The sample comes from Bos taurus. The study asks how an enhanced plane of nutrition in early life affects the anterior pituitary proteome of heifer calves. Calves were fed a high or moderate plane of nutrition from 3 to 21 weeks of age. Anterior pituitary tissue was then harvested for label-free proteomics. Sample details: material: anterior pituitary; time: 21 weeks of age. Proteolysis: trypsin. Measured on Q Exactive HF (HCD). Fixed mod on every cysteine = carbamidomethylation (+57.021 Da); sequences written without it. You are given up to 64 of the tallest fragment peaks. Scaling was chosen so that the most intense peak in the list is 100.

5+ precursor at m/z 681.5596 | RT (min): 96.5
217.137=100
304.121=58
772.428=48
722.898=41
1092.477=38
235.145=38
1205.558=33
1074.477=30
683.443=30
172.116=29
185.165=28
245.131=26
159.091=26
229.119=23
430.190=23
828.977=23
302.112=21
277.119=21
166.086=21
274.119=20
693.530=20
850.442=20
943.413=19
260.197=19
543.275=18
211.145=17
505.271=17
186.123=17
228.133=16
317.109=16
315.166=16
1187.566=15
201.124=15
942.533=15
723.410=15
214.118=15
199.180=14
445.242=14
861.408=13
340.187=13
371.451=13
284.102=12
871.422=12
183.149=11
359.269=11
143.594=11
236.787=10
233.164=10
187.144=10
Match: MLEGPHYYTILDSGGIIVAIEHSSHPINVIK
Chance of being right: 0.90
Not ruled out: none
PTMs: none | Chemical formula: C155H243N39O45S | Calculated monoisotopic mass: 3402.7646 Da | Bond coverage: 10 of 30 | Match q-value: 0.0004 | Source protein: Sortilin (SORT1, A0A3Q1MFM8) | Position in protein: 563-593 | Species: Bos taurus | Neutral mass: 3402.762 Da | Residues the ladder does not order: M1-L2, E3-T9, L11-S13, G14-I16, A19-H25, P26-N28, I30-K31
Explained peaks: 217.137 a2+, 228.133 int. GGI, 245.131 b2+, 260.197 y2+, 315.166 int. SGGI, 317.109 int. DSGG, 359.269 y3+, 683.443 y6+, 722.898 y13++, 772.428 y14++, 828.977 y15++, 942.533 y18++, 1074.477 b9-H2O+, 1092.477 b9+, 1187.566 b10-H2O+, 1205.558 b10+